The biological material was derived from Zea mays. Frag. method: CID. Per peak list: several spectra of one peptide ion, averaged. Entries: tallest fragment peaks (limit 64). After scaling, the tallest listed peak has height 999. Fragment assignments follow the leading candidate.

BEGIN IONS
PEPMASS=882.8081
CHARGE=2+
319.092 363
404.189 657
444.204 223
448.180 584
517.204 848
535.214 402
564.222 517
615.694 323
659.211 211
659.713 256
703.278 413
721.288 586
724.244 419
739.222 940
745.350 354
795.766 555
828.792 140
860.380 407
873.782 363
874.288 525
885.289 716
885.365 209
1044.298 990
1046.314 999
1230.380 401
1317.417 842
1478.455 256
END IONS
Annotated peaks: 404.189 y3, 564.222 y4, 724.244 y5, 1044.298 y7, 1230.380 y8, 615.694 y8^2+, 1317.417 y9, 659.211 y9^2+, 739.222 y10^2+, 795.766 y11^2+, 448.180 b4, 535.214 b5, 721.288 b6, 517.204 b5-18, 703.278 b6-18, 873.782 precursor-18^2+, 874.288 precursor-17^2+, 659.713 y9^2+ iso1
Candidate peptides:
#1 SSIC(cam)SWC(cam)C(cam)C(cam)C(cam)C(cam)PK (0.99)
Mods: carbamidomethylation on C4, carbamidomethylation on C7, carbamidomethylation on C8, carbamidomethylation on C9, carbamidomethylation on C10 and carbamidomethylation on C11
Elemental formula: C67H105N21O23S6
Theoretical neutral mass: 1763.6016 Da
Explained intensity: 73%